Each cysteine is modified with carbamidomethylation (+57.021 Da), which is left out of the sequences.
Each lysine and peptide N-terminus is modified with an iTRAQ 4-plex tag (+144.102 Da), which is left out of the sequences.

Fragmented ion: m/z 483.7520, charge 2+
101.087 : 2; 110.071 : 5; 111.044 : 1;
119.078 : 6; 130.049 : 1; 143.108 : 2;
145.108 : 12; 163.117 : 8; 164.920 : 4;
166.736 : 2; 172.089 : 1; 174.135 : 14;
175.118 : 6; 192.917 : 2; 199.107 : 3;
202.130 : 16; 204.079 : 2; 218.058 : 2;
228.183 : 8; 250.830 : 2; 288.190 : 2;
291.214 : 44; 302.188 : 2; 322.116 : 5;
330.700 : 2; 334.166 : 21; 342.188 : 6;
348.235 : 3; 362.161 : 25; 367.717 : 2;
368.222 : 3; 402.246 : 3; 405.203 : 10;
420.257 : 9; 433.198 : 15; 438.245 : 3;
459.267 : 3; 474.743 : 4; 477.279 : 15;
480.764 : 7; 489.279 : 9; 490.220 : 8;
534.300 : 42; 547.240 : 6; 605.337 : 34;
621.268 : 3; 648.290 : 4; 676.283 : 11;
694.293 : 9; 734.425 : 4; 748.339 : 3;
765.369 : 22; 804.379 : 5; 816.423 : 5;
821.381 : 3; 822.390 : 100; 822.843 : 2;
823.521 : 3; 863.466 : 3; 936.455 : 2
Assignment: GCAGGEK (fairly high, 90%)
Modifications: only the fixed ones
Calculated monoisotopic mass: 965.4844 Da
Bond coverage: 6 of 6
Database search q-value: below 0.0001
Order not fixed by the main ion series: none
Labelled peaks:
291.21 → y1
534.30 → y4
605.34 → y5
362.16 → b2
765.37 → y6
334.17 → a2
202.13 → b1
477.28 → y3
433.20 → b3
174.14 → a1
145.11 → cleaved tag
676.28 → b6
405.20 → a3
420.26 → y2
490.22 → b4
547.24 → b5
648.29 → a6
474.74 → parent-H2O^2
748.34 → y6-NH3
459.27 → y3-H2O
402.25 → y2-H2O

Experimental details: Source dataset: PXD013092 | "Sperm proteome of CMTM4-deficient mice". This one is from Mus musculus. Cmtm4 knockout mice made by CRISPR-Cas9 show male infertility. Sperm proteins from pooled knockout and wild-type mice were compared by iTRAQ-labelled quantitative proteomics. Sample conditions: material: sperm; itraq mix: Cmtm4 knockout and wild type. The protease here was trypsin. Measured on Q Exactive.